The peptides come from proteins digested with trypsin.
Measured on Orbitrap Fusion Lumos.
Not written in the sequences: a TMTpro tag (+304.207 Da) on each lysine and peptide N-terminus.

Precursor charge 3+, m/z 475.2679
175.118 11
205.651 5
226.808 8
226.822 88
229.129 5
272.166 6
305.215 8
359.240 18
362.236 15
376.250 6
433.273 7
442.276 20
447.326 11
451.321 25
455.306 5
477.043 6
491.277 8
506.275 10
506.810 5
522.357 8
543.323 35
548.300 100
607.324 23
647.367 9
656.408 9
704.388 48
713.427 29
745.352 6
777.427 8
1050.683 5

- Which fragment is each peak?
  y1 = 175.118, y2-NH3 = 229.129, whole tag = 305.215, y3 = 359.240, b1 = 362.236, b2 = 433.273, y4-CH4SO = 442.276, y4 = 506.275, y5-CH4SO = 543.323, b3 = 548.300, y5 = 607.324, b4 = 647.367, y6-CH4SO = 656.408, b5 = 704.388, y7-CH4SO = 713.427, y7 = 777.427

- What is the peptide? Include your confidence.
  GADVGITM(ox)IAR, probability 99%